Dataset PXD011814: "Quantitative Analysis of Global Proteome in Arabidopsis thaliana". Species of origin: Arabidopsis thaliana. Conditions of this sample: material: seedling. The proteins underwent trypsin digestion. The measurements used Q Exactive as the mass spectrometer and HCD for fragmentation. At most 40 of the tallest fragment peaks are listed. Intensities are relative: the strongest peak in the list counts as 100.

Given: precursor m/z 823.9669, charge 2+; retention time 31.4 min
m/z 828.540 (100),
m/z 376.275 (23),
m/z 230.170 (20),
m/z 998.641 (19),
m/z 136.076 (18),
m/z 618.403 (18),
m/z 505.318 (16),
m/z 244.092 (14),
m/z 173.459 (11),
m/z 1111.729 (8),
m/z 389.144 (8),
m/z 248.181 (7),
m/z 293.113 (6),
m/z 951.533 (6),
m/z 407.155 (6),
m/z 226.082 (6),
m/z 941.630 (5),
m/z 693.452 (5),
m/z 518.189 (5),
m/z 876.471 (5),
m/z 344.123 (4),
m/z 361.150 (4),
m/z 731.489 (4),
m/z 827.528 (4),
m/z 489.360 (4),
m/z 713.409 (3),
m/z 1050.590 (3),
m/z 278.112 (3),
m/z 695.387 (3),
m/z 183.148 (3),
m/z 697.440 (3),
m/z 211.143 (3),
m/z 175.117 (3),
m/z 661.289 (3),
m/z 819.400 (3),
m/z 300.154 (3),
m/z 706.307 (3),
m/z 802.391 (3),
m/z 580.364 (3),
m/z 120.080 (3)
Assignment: ENYELGLPIIEK(+229.16)
Estimated confidence: 0.99
Formula: C73[13C]4H124N15[15N]O23
Calculated mass: 1645.9130 Da
Source protein: Caffeoyl-CoA O-methyltransferase 1 (CCOAOMT1, O49499)
Residues: 127-138
Taxon: Arabidopsis thaliana
Precursor neutral mass: 1645.919 Da
Order taken from the database: E1-N2
Labelled peaks:
m/z 828.540 (100) "y5",
m/z 376.275 (23) "y1",
m/z 230.170 (20) "intact tag",
m/z 998.641 (19) "y7",
m/z 136.076 (18) "Y immonium",
m/z 618.403 (18) "y3",
m/z 505.318 (16) "y2",
m/z 244.092 (14) "b2",
m/z 173.459 (11) "?",
m/z 1111.729 (8) "y8",
m/z 389.144 (8) "b3-H2O",
m/z 248.181 (7) "?",
m/z 293.113 (6) "int(YE)",
m/z 951.533 (6) "?",
m/z 407.155 (6) "b3",
m/z 226.082 (6) "b2-H2O",
m/z 941.630 (5) "y6",
m/z 693.452 (5) "?",
m/z 518.189 (5) "b4-H2O",
m/z 876.471 (5) "?",
m/z 344.123 (4) "?",
m/z 361.150 (4) "?",
m/z 731.489 (4) "y4",
m/z 827.528 (4) "?",
m/z 489.360 (4) "?",
m/z 713.409 (3) "?",
m/z 1050.590 (3) "?",
m/z 278.112 (3) "int(NY)",
m/z 695.387 (3) "?",
m/z 183.148 (3) "int(LP-CO)",
m/z 697.440 (3) "?",
m/z 211.143 (3) "int(LP)",
m/z 175.117 (3) "?",
m/z 661.289 (3) "?",
m/z 819.400 (3) "b7",
m/z 300.154 (3) "int(ELG)",
m/z 706.307 (3) "b6",
m/z 802.391 (3) "?",
m/z 580.364 (3) "?",
m/z 120.080 (3) "?"